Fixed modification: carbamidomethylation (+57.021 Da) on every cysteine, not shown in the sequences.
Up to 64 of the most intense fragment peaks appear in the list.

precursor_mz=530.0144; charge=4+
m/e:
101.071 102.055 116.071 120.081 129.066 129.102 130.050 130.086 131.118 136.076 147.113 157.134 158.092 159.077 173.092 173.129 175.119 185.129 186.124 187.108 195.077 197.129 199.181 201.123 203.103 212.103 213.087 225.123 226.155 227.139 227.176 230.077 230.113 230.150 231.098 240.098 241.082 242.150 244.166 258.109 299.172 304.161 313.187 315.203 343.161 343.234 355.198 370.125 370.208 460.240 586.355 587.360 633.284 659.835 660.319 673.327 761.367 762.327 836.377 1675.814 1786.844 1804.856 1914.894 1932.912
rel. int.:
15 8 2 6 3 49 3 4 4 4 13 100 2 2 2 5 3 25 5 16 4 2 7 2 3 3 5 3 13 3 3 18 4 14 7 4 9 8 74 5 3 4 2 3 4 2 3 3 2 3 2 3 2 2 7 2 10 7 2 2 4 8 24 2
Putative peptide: ALQEEIDRESGKTEASEPK
Reliability: 0.99
PTMs: none | Formula: C87H145N25O36 | Calculated mass: 2116.0284 Da | Mass error: +0.0 ppm | Explained intensity: 78% | Cleavages seen: 10 of 18 | Source protein: Lysine-rich nucleolar protein 1 (Knop1, Q9Z2Q2) | Location: 338-356 | Protein's organism: Mus musculus | Observed mass: 2116.028 Da | Order not fixed by the main ion series: A1-L2, E5-D7, R8-K12, E14-A15
Annotated peaks: 101.071: Imm-Q, 102.055: Imm-E, 129.102: y1-H2O+, 130.086: y1-NH3+, 147.113: y1+, 157.134: a2+, 159.077: internal AS, 185.129: b2+, 186.124: internal GK, 187.108: y3++, 203.103: internal TE-CO, 213.087: internal TE-H2O, 226.155: y2-H2O+, 227.139: y2-NH3+, 230.113: internal QE-CO, 230.150: internal KT, 231.098: internal TE, 240.098: internal QE-H2O, 242.150: internal LQ, 244.166: y2+, 258.109: internal QE, 313.187: b3+, 355.198: y3-H2O+, 460.240: y4+, 659.835: y12++, 660.319: y6+, 761.367: y7+, 1675.814: y15+, 1786.844: y16-H2O+, 1804.856: y16+, 1914.894: y17-H2O+, 1932.912: y17+

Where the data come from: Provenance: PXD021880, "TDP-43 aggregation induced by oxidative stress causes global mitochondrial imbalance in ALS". Species of origin: Mus musculus. The peptides result from digestion with trypsin. The experiment used Q Exactive HF as its mass spectrometer. The peak lists were processed by MaxQuant, which moves fragments of known charge to their 1+ m/z.